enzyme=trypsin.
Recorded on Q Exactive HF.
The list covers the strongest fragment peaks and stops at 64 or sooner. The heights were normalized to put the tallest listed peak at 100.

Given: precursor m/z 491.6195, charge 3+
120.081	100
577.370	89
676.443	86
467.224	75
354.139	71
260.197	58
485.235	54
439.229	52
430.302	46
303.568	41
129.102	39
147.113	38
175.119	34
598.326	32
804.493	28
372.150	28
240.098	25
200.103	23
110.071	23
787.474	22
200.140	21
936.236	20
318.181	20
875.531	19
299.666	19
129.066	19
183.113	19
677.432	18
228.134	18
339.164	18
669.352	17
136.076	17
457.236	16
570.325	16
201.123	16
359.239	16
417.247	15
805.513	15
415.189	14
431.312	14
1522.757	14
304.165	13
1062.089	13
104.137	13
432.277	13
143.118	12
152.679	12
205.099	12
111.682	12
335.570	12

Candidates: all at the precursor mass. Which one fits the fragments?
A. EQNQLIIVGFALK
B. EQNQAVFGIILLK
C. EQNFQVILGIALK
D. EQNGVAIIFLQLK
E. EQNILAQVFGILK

It is E, EQNILAQVFGILK.

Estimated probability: 99%
Ions assigned: [(120.081, "imm. F"), (129.102, "y1-H2O"), (147.113, "y1"), (200.103, "internal-AQ"), (200.140, "internal-NI-CO"), (205.099, "internal-FG"), (228.134, "internal-NI"), (240.098, "b2-H2O"), (260.197, "y2"), (304.165, "internal-VFG"), (318.181, "internal-FGI"), (354.139, "b3-H2O"), (372.150, "b3"), (417.247, "internal-VFGI"), (430.302, "y4"), (467.224, "b4-H2O"), (485.235, "b4"), (577.370, "y5"), (669.352, "b6"), (676.443, "y6"), (787.474, "y7-NH3"), (804.493, "y7"), (875.531, "y8")]